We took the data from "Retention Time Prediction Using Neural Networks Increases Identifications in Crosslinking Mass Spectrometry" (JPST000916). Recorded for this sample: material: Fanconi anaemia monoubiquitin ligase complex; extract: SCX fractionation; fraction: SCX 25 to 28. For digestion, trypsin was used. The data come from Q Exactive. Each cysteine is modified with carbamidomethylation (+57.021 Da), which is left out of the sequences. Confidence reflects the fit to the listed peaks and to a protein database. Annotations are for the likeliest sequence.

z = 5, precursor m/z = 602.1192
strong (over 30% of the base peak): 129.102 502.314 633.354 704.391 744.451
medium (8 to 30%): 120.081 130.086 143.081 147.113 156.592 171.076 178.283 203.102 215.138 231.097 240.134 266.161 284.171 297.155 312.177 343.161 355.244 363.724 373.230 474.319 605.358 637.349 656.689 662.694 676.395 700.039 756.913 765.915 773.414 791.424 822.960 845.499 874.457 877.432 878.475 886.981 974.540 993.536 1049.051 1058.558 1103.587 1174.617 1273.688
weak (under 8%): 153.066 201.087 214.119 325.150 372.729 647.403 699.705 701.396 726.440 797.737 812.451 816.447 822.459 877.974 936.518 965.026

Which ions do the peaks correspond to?
b4 502.31, b5 633.35, b6 704.39, y1-H2O 129.10, y6 744.45, y10 1174.62, y15 2+ 886.98, a5 605.36, b3 355.24, y18 2+ 993.54, a6 676.40, y13 2+ 765.92, a4 474.32, b7-H2O 773.41, b7 791.42, y2 284.17, y18 3+ 662.69, y15-NH3 2+ 878.48, internal TE-CO 203.10, y1 147.11, y11 1273.69, b8-H2O 874.46, internal EGGV 343.16, b2-NH3 2+ 120.08, y2-H2O 266.16, y1-NH3 130.09, y7 845.50, internal TE 231.10, y14 2+ isotope 822.96, y19-H2O 2+ 1049.05, y8 974.54, y9 1103.59, y11 2+ 637.35, y13-H2O 2+ 756.91, y15-H2O 2+ 877.97, y14 2+ 822.46, y17 2+ 965.03, internal AE 201.09, y5 647.40, y16 2+ 936.52, internal GGV 214.12, y6 2+ 372.73, y12 2+ 701.40

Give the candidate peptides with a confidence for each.
RVVFMASTEGGVEIEKVAEETPHLIHK
Match confidence: 0.99

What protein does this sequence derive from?
Succinate--CoA ligase [ADP-forming] subunit beta (sucC, P0A838), residues 120 to 146.

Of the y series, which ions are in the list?
y1, y2, y5, y6, y7, y8, y9, y10, y11, y12, y13, y14, y15, y16, y17 and y18.

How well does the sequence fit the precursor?
Using the theoretical m/z of 602.1202, one obtains an error of -1.6 ppm.

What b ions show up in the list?
b3, b4, b5, b6 and b7.